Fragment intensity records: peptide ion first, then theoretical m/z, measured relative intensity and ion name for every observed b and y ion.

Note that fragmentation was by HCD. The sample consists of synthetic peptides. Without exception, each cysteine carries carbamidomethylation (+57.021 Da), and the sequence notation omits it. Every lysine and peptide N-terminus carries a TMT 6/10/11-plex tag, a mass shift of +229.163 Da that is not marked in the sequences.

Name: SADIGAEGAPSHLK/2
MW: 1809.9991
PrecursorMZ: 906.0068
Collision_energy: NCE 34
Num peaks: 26
317.202 150 b1
376.276 460 y1
388.239 130 b2
489.360 370 y2
503.266 999 b3
616.350 220 b4
626.419 170 y3
661.831 30 b12²⁺
673.372 170 b5
713.451 40 y4
718.373 20 b13²⁺
744.409 180 b6
810.503 599 y5
873.452 250 b7
881.541 60 y6
930.473 180 b8
938.562 260 y7
1001.510 390 b9
1067.605 80 y8
1138.642 50 y9
1185.595 60 b11
1195.663 220 y10
1308.747 160 y11
1322.654 70 b12
1423.774 50 y12
1494.811 40 y13

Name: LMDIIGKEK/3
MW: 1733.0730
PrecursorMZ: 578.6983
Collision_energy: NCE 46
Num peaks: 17
343.254 290 b1
376.276 230 y1
431.792 10 y3²⁺
460.302 50 y4²⁺
474.295 130 b2
505.318 150 y2
516.845 50 y5²⁺
573.387 70 y6²⁺
589.322 999 b3
630.900 20 y7²⁺
696.420 20 y8²⁺
702.406 240 b4
815.490 90 b5
862.576 20 y3
872.511 40 b6
919.598 110 y4
1032.682 40 y5

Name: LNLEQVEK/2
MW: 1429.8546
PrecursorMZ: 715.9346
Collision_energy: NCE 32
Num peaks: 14
343.254 909 b1
376.276 919 y1
457.297 849 b2
505.318 839 y2
570.381 519 b3
604.387 539 y3
699.424 999 b4
732.445 709 y4
827.482 839 b5
861.488 699 y5
926.551 609 b6
974.572 430 y6
1055.593 589 b7
1088.615 939 y7

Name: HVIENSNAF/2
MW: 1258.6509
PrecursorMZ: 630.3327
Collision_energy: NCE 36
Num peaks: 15
166.086 170 y1
237.123 100 y2
354.716 210 b4²⁺
367.229 569 b1
411.737 260 b5²⁺
455.253 160 b6²⁺
466.298 999 b2
512.275 20 b7²⁺
547.793 70 b8²⁺
579.382 739 b3
708.424 539 b4
822.467 310 b5
909.499 120 b6
1023.542 120 b7
1094.579 20 b8